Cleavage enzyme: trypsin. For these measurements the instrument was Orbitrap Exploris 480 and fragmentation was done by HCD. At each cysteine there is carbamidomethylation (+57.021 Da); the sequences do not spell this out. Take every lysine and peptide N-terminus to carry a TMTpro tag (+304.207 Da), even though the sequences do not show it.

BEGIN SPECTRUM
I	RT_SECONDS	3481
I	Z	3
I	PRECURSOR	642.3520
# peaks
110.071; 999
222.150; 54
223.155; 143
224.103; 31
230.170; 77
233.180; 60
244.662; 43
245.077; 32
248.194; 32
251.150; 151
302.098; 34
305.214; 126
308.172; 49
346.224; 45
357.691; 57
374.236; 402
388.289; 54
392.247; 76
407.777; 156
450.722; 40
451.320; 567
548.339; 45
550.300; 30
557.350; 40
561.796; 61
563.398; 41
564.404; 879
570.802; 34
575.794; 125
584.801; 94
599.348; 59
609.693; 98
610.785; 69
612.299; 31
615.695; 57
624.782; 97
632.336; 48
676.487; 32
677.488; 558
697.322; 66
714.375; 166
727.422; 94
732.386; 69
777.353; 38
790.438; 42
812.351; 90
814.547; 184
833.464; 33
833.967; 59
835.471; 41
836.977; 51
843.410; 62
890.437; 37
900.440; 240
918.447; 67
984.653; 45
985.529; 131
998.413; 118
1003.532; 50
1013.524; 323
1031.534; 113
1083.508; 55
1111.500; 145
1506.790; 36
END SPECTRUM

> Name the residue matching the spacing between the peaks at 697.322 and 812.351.
The two peaks differ by 115.029; this matches aspartate (D), residue mass 115.027.

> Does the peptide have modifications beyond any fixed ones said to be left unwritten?
Yes, modified as follows: phosphorylation on S1.

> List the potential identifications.
S(ph)PQDEGLHLLK 99%

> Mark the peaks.
imm. H = 110.071, internal LH-CO = 223.155, internal DE = 245.077, internal LH = 251.150, internal DEG = 302.098, cleaved tag = 305.214, internal GLH = 308.172, y4++ = 407.777, y1 = 451.320, y7++ = 557.350, y2 = 564.404, b8-H3PO4++ = 575.794, b3-H3PO4 = 599.348, parent-H3PO4+++ = 609.693, b8++ = 624.782, b9-H3PO4++ = 632.336, y3 = 677.488, b3 = 697.322, b4-H3PO4 = 714.375, y10++ = 727.422, b4 = 812.351, y4 = 814.547, b5-H3PO4 = 843.410, b6-H3PO4 = 900.440, y6 = 984.653, b6 = 998.413, b7-H3PO4 = 1013.524, a7 = 1083.508, b7 = 1111.500

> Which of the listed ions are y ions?
y1, y2, y3, y4, y6, y7 and y10.

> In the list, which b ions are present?
b3, b4, b6, b7 and b8.